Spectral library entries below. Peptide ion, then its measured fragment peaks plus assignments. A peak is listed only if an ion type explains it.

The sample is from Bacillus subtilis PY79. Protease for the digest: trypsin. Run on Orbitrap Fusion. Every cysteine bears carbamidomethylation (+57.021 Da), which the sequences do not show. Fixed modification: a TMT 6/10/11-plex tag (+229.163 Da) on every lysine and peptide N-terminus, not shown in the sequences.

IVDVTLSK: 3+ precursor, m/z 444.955
230.17	32	whole tag
315.26	9	a(1)
343.25	19	b(1)
376.28	23	y(1)
442.32	11	b(2)
463.31	65	y(2)
557.35	100	b(3)
576.39	18	y(3)
628.43	4	a(4)
656.42	22	b(4)
677.44	4	y(4)
729.47	3	a(5)
739.46	21	b(5)-18
757.47	11	b(5)
How sure: almost certain

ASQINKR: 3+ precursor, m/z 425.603
101.07	4	Q immonium
112.09	4	R-17 immonium
158.09	8	y(1)-17
175.12	28	y(1)
230.17	71	whole tag
273.21	7	a(1)
301.21	16	b(1)
360.25	4	a(2)
370.23	4	b(2)-18
388.24	23	b(2)
487.80	12	y(6)^2+
488.30	21	a(3)
498.29	5	b(3)-18
515.35	7	y(2)-17
516.30	50	b(3)
742.48	5	y(4)-17
743.43	8	b(5)
974.59	3	y(6)
1274.80	100	prec
How sure: almost certain

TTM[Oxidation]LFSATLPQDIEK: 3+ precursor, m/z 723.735
120.08	40	F immonium
226.12	15	int. PQ
230.17	85	whole tag
244.09	7	int. QD
331.22	6	b(1)
341.15	25	int. PQD
376.28	59	y(1)
432.27	11	b(2)
487.31	9	y(2)-18
505.32	53	y(2)
515.30	14	b(3)-64
579.30	48	b(3)
600.39	7	y(3)-18
618.40	38	y(3)
628.39	20	b(4)-64
664.39	13	a(4)
692.39	82	b(4)
733.43	51	y(4)
775.46	20	b(5)-64
811.46	8	a(5)
839.46	34	b(5)
843.48	13	y(5)-18
844.47	19	y(5)-17
861.49	20	y(5)
908.48	17	b(6)-18
926.49	24	b(6)
933.53	10	b(7)-64
940.53	6	y(6)-18
941.53	7	y(6)-18 M+1
958.54	100	y(6)
997.53	17	b(7)
1034.57	17	b(8)-64
1080.56	31	b(8)-18
1098.57	17	b(8)
How sure: almost certain

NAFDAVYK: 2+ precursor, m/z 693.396
120.08	13	F immonium
136.08	6	Y immonium
230.17	100	whole tag
316.22	6	a(1)
344.21	22	b(1)
376.28	29	y(1)
387.26	9	a(2)
415.25	16	b(2)
539.34	22	y(2)
562.32	7	b(3)
638.41	9	y(3)
677.35	51	b(4)
709.45	24	y(4)
748.38	32	b(5)
819.46	5	a(6)
824.47	6	y(5)
847.45	17	b(6)
971.54	5	y(6)
1010.51	5	b(7)
1042.58	5	y(7)
1385.78	62	prec
How sure: almost certain

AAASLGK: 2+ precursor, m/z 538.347
230.17	49	whole tag
273.21	9	a(1)
301.21	10	b(1)
344.21	2	y(5)-17^2+
344.25	3	a(2)
372.25	10	b(2)
376.28	15	y(1)
415.29	2	a(3)
433.30	13	y(2)
443.28	9	b(3)
530.31	12	b(4)
546.38	6	y(3)
615.41	3	y(4)-18
625.39	2	b(5)-18
633.41	10	y(4)
643.40	5	b(5)
700.42	4	b(6)
704.45	8	y(5)
775.49	12	y(6)
1075.69	100	prec
How sure: almost certain

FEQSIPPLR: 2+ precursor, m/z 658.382
120.08	2	F immonium
175.12	19	y(1)
230.17	37	whole tag
308.20	2	int. IPP
349.24	7	a(1)
368.23	6	y(3)-17
377.24	13	b(1)
385.26	2	y(3)
465.28	26	y(4)-17
478.29	3	a(2)
482.31	20	y(4)
506.28	10	b(2)
595.39	4	y(5)
606.35	2	a(3)
634.34	14	b(3)
682.43	5	y(6)
693.38	8	a(4)
703.36	11	b(4)-18
721.37	41	b(4)
793.46	2	y(7)-17
806.46	13	a(5)
810.48	11	y(7)
816.45	8	b(5)-18
834.46	23	b(5)
921.52	2	y(8)-18
939.53	10	y(8)
1315.76	100	prec
How sure: almost certain